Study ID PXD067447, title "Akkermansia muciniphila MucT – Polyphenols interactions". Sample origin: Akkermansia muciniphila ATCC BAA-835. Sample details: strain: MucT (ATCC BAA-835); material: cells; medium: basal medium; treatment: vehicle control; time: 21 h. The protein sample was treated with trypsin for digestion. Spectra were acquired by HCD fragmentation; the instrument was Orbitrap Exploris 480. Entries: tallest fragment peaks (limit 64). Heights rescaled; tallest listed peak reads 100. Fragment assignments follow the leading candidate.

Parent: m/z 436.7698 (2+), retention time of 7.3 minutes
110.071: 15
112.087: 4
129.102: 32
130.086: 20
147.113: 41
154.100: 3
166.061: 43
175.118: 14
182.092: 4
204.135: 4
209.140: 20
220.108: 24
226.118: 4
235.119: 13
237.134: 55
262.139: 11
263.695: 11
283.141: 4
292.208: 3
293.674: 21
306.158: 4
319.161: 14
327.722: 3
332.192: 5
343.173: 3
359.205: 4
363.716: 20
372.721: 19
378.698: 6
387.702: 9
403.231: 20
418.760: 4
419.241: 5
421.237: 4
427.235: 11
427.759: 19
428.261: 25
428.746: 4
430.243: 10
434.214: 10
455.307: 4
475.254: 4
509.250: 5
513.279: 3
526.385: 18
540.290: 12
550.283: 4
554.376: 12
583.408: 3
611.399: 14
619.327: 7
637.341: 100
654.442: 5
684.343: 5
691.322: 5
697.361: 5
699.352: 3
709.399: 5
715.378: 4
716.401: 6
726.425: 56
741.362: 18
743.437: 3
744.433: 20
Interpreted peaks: 147.113 (y1), 262.139 (y2), 319.161 (y3), 475.254 (y5), 455.307 (b4), 554.376 (b5), 611.399 (b6), 726.425 (b7), 363.716 (b7^2), 129.102 (y1-18), 130.086 (y1-17), 709.399 (b7-17), 526.385 (a5), 583.408 (a6), 427.759 (prec-18^2), 112.087 (R-17 immonium)
ID: RKLGVGDK
Certainty: 0.99
Other possibilities: none in contention
Modifications: none
Theoretical neutral mass: 871.5240 Da
Precursor error: +1.3 ppm
Explained intensity: 32%
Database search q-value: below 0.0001
Organism: Akkermansia muciniphila
Precursor neutral mass: 871.525 Da
Residues the ladder does not order: R1-L3